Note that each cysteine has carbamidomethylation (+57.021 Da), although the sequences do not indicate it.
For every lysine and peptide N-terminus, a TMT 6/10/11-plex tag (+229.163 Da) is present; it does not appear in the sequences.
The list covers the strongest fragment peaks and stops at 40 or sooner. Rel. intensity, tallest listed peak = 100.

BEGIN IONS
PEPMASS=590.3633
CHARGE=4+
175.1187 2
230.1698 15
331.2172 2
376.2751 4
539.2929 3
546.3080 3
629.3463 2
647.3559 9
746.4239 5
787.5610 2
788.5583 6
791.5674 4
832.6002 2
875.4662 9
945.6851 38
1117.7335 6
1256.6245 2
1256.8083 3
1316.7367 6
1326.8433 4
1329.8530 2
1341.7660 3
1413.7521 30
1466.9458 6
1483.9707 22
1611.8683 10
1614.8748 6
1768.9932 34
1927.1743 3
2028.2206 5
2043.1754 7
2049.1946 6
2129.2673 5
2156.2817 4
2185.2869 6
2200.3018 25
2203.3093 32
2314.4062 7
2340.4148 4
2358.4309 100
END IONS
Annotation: 376.28 [y1 +K], 832.60 [y3 +VK], 945.69 [y4 +L], 1117.73 [y6 +GN[Deamidated]], 1483.97 [y9 +PLR], 1927.17 [y13], 2028.22 [y14 +T], 331.22 [b1 +T], 546.31 [b3 +TN], 647.36 [b4 +T], 746.42 [b5 +V], 875.47 [b6 +E], 1413.75 [b11], 1256.81 [y7-NH3], 1466.95 [y9-NH3], 629.35 [b4-H2O], 2358.43 [precursor], 539.29 [PLRGN[Deamidated] internal], 230.17 [intact tag]
What it could be:
- TTNTVEPLRGN[Deamidated]LVKK (very high, 99%)
Modified residues: deamidation on N11; Elemental formula: C96[13C]12H187N24[15N]3O30; Calculated mass: 2357.4251 Da; Bond coverage: 10 of 14; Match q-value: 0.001; Species: Homo sapiens; Measured neutral mass: 2357.424 Da; Residues the ladder does not order: P7-R9, G10-N11, V13-K14

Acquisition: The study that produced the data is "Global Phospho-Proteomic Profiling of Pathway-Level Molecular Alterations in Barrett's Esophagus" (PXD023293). Origin (species): Homo sapiens. Recorded for this sample: material: esophageal biopsy; multiplexed: Barrett's esophagus, paired adjacent normal and non-Barrett's control biopsies. Digestion protease: trypsin. Spectrometer: Q Exactive HF-X. Charge deconvolution was applied to those fragments whose charge was readable.